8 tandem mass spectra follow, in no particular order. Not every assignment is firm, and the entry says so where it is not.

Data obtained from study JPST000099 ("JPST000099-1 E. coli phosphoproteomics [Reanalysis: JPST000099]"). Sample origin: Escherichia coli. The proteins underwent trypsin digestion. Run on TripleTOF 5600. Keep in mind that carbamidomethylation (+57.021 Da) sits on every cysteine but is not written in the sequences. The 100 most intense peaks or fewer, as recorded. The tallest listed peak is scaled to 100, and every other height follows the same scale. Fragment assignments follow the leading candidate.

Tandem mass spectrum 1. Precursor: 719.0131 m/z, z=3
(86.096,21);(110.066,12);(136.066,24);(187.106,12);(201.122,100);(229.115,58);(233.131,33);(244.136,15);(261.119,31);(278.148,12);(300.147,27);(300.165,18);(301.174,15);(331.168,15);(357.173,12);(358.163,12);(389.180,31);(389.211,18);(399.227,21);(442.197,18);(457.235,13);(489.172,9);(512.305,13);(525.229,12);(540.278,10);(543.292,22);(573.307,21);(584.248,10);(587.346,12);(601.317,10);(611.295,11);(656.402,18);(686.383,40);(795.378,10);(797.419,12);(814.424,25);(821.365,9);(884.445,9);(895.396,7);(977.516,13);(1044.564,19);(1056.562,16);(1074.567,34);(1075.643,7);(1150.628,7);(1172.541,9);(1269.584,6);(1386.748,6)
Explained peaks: 86.096 is Imm-L/I; 201.122 is a2; 229.115 is b2; 244.136 is y2-H3PO4; 331.168 is y3-H3PO4; 358.163 is LED internal; 399.227 is b4; 512.305 is b5; 573.307 is y5-H3PO4; 686.383 is y6-H3PO4; 884.445 is b9; 895.396 is y7-NH3; 977.516 is y8-H3PO4; 1074.567 is y9-H3PO4; 1172.541 is y9
Ranking:
  DIAVLEDAGVPYQLLESS(+79.97)R, 0.55
  DIAVLEDAGVPYQLLES(+79.97)SR, 0.45
Too few site-determining ions to place the modification firmly.
Source protein: D-amino acid dehydrogenase (dadA, P0A6J7); Observed mass: 2154.017 Da

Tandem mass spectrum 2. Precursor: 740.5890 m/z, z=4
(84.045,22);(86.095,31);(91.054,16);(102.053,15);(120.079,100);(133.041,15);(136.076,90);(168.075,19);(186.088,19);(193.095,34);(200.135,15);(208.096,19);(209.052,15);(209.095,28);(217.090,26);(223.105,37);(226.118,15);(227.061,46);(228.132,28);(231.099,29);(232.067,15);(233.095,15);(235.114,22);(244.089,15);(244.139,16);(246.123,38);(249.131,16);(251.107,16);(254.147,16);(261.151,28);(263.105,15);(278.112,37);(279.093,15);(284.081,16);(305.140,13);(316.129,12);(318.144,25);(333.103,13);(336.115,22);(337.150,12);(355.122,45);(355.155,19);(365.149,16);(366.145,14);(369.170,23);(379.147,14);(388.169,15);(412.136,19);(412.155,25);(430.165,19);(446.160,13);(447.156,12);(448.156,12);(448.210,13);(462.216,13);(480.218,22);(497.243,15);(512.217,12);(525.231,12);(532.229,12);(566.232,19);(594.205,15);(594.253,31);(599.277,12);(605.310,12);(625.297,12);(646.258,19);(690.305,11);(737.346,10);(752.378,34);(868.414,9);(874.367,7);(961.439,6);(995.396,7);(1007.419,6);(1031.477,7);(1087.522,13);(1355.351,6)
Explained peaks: 84.045 is Imm-E-H2O; 86.095 is Imm-L/I; 120.079 is Imm-F; 136.076 is Imm-Y; 261.151 is y2; 355.122 is b3-H2O; 365.149 is SYN internal; 379.147 is FAC internal; 388.169 is CLN internal; 412.155 is b4-H2O; 430.165 is b4; 512.217 is FSYN internal; 525.231 is b5-H2O; 599.277 is y10-H2O 2+; 605.310 is y5; 752.378 is y6; 1007.419 is b9
Ranking:
  EDQGISFTEFSYNLLQGYDFACLNK, 0.60
Observed mass: 2958.327 Da

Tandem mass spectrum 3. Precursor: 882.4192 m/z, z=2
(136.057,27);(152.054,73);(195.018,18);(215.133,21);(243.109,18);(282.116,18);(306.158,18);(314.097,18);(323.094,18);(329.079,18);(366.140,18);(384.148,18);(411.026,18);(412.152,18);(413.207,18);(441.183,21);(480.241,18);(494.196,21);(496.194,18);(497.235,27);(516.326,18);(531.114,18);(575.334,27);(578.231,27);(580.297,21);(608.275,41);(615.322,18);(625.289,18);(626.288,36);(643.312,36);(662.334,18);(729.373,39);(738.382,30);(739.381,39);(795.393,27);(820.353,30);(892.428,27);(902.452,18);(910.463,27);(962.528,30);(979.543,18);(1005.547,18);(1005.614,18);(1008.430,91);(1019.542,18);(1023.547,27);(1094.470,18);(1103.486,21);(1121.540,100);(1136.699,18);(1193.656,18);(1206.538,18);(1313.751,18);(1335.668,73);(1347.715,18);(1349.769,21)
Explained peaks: 243.109 is b3; 282.116 is b4-H2O; 412.152 is b5-NH3; 480.241 is y4-H3PO4; 578.231 is y4; 625.289 is b7-H2O; 626.288 is b7-NH3; 643.312 is b7; 738.382 is b8-H2O; 739.381 is b8-NH3; 820.353 is y6; 910.463 is y8-H3PO4; 1008.430 is y8; 1023.547 is y9-H3PO4; 1103.486 is y9-H2O; 1121.540 is y9; 1335.668 is y11
Ranking:
  AGNGETILTSELYTS(+79.97)K, 0.80
  AGNGETILTSELYT(+79.97)SK, 0.10
Too few site-determining ions to place the modification firmly.
Source protein: UPF0339 protein YegP (yegP, Q8X7I0); Observed mass: 1762.824 Da

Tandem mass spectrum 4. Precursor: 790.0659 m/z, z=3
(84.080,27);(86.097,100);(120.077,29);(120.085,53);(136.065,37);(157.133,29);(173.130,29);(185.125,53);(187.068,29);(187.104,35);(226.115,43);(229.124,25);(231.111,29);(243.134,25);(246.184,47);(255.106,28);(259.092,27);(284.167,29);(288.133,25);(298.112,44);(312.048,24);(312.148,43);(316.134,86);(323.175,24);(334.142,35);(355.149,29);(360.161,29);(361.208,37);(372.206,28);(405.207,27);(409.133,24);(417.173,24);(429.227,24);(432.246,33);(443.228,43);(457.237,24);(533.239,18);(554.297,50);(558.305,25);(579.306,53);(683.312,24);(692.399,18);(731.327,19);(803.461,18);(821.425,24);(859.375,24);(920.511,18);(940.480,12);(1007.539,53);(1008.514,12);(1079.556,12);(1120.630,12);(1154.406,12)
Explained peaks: 84.080 is Imm-K-NH3; 86.097 is Imm-L/I; 157.133 is a2; 246.184 is y2; 334.142 is FAD internal; 361.208 is y3; 432.246 is y4; 579.306 is y5; 692.399 is y6; 821.425 is y7; 859.375 is b8-H2O; 920.511 is y8; 1007.539 is y9; 1120.630 is y10
Ranking:
  LAEGEEFTVGQSISVELFADVK, 0.90
Error: -3.7 ppm; Intensity explained: 30%; Source protein: Large ribosomal subunit protein uL3 (rplC, P60440); Observed mass: 2367.176 Da

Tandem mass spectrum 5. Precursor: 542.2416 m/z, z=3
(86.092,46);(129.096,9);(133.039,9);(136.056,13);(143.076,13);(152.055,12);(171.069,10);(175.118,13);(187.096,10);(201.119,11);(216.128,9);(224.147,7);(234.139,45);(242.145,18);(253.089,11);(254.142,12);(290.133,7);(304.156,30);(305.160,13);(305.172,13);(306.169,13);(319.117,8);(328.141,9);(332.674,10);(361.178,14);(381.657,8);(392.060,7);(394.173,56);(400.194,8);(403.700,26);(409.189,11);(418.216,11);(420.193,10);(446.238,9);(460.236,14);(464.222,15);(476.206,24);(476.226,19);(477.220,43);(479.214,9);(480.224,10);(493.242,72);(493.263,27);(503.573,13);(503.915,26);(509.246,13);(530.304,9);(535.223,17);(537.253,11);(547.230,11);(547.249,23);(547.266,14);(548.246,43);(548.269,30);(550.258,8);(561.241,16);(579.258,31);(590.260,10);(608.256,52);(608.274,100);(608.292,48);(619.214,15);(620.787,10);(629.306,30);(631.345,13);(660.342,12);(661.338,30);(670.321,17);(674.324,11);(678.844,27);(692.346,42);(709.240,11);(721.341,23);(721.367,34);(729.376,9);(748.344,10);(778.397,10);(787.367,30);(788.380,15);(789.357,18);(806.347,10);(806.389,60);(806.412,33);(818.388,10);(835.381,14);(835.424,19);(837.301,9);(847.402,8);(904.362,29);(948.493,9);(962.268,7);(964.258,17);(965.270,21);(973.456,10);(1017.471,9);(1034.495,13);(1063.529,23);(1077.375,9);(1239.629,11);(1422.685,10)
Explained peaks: 290.133 is b6-H3PO4 2+; 361.178 is y6 2+; 394.173 is y3; 403.700 is b8-H3PO4 2+; 409.189 is VGHD internal; 460.236 is b9-H3PO4 2+; 464.222 is b5-H3PO4; 476.226 is y4-NH3; 480.224 is HDLN internal; 493.242 is y4; 579.258 is b6-H3PO4; 590.260 is y5-H2O; 608.274 is y5; 620.787 is y11-NH3 2+; 629.306 is y11 2+; 670.321 is y12-NH3 2+; 678.844 is y12 2+; 692.346 is b7-H3PO4; 721.367 is y6; 806.389 is b8-H3PO4; 818.388 is y7-NH3; 835.381 is y7; 904.362 is b8; 948.493 is y8; 1034.495 is b10-H3PO4; 1063.529 is y9
Ranking:
  S(+79.97)TVGHDLNLDVCSK, 0.90
  ST(+79.97)VGHDLNLDVCSK, 0.05
Too few site-determining ions to place the modification firmly.
Error: +4.0 ppm; Intensity explained: 37%; Source protein: Large ribosomal subunit protein bL31 (rpmE, P0A7N0); Observed mass: 1623.703 Da

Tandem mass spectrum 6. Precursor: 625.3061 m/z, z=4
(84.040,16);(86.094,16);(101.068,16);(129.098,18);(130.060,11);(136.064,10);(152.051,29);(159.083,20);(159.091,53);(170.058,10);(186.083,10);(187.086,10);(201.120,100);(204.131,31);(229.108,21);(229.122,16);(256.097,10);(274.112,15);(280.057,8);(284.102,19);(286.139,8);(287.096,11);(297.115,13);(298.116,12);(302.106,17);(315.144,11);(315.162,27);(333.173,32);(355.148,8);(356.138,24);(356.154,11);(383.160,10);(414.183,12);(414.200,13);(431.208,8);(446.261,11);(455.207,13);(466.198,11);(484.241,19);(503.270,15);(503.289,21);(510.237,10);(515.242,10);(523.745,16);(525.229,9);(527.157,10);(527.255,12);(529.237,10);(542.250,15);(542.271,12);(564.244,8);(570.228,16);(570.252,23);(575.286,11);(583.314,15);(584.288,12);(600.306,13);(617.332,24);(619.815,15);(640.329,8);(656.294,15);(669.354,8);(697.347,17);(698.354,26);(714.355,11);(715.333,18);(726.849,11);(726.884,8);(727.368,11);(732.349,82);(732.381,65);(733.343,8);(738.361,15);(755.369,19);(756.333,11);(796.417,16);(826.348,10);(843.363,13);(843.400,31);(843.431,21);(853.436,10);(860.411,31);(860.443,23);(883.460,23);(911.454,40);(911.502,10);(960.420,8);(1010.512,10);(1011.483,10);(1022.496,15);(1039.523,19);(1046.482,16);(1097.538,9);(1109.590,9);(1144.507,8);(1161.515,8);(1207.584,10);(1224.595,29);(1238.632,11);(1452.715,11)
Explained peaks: 86.094 is Imm-L/I; 159.091 is Imm-W; 201.120 is a2; 204.131 is y2; 229.122 is b2; 286.139 is b3; 287.096 is DNG internal; 315.144 is WQ internal; 315.162 is y3-H2O; 333.173 is y3; 414.200 is b4; 446.261 is y4; 484.241 is KPEE internal; 503.289 is y5; 515.242 is y9-NH3 2+; 523.745 is y9 2+; 525.229 is b5-NH3; 529.237 is VDWQ internal; 542.250 is b5; 600.306 is y6-NH3; 617.332 is y6; 619.815 is b12 2+; 656.294 is b7; 714.355 is y7-H2O; 715.333 is y7-NH3; 726.849 is b14 2+; 727.368 is a8; 732.349 is y7; 738.361 is y20 3+; 755.369 is b8; 843.400 is y8-NH3; 860.411 is y8; 883.460 is b9; 1046.482 is y9; 1144.507 is y10-NH3; 1161.515 is y10; 1452.715 is b14
Ranking:
  DLGQQGGVKPEEVDWQDNGLEGK, 0.99
Error: +9.3 ppm; Intensity explained: 46%; Source protein: Respiratory nitrate reductase 1 alpha chain (narG, P09152); Observed mass: 2497.195 Da

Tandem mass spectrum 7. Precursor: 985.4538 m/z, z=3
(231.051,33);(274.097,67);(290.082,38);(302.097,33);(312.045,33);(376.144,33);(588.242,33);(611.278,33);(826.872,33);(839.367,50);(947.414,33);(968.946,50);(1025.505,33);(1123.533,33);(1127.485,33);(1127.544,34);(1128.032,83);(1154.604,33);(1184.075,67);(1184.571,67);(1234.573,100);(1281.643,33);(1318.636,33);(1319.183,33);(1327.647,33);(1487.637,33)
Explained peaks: 302.097 is b3; 968.946 is y14 2+; 1234.573 is y19 2+
Ranking:
  DDAGQTLTTDWVQWNRLDEDEQYR, 0.60
Observed mass: 2953.340 Da

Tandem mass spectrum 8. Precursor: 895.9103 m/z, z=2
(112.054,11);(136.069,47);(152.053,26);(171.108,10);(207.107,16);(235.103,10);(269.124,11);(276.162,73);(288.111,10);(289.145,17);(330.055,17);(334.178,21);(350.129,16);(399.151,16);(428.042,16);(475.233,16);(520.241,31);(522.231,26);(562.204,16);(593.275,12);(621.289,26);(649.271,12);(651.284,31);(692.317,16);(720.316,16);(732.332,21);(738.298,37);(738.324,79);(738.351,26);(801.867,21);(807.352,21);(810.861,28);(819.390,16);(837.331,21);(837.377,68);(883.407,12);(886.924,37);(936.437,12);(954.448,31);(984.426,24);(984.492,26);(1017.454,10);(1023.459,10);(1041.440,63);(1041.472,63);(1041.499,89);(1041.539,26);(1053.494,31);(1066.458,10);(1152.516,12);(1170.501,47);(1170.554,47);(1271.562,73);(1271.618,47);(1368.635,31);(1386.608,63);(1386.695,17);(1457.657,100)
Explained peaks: 276.162 is y2; 334.178 is b3; 520.241 is b5; 522.231 is y4; 621.289 is b6; 651.284 is y5; 720.316 is y13-H2O 2+; 732.332 is b7-H2O; 738.298 is y6; 807.352 is b8; 810.861 is y14 2+; 837.377 is y7; 984.426 is y8; 1023.459 is y9-H2O; 1041.472 is y9; 1053.494 is b10; 1152.516 is y10-H2O; 1170.501 is y10; 1271.562 is y11; 1386.608 is y12
Ranking:
  AVYADTEGFVSEMDTR, 0.99
Error: +12.9 ppm; Intensity explained: 42%; Source protein: Thymidine phosphorylase (deoA, Q8XB35); Observed mass: 1789.806 Da